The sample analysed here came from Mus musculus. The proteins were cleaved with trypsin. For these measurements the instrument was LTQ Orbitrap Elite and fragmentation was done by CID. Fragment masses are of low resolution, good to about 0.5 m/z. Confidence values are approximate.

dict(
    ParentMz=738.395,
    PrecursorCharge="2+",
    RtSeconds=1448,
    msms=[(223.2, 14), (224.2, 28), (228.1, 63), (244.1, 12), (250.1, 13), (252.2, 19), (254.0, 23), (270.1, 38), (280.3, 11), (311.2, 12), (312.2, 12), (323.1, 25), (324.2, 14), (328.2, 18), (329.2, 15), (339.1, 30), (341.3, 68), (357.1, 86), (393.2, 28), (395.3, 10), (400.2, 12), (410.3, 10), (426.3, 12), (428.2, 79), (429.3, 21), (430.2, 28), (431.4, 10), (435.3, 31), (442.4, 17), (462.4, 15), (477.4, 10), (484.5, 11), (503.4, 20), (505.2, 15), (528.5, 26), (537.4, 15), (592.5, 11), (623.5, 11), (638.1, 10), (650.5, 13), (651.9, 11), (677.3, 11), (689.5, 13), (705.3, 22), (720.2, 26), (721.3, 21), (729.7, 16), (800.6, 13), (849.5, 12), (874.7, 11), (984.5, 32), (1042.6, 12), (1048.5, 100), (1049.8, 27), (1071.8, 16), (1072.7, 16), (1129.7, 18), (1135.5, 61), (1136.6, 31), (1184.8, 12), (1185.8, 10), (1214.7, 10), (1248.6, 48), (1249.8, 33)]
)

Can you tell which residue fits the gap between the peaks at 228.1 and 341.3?
For a gap of 113.2, the match is leucine or isoleucine (L/I), with residue mass 113.1.

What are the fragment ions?
1048.5 = y(9), 428.2 = b(4), 341.3 = b(3), 228.1 = b(2), 1135.5 = y(10), 1248.6 = y(11), 1249.8 = y(11) 13C, 1136.6 = y(10) 13C, 393.2 = y(3), 323.1 = b(3)-H2O, 429.3 = b(4) 13C, 721.3 = y(6), 400.2 = a(4), 410.3 = b(4)-H2O

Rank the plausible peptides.
VKLSPTEEAQM(ox)VK (99%)

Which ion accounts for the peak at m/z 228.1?
For m/z 228.1, the assignment is b(2): the first 2 residues (VK), charge 1+.

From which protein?
L-lactate dehydrogenase (Ldhal6b, Q8BVP2), residues 356 to 368.

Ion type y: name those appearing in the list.
y3, y6, y9, y10 and y11.

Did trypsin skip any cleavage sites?
The count is 1, after K2.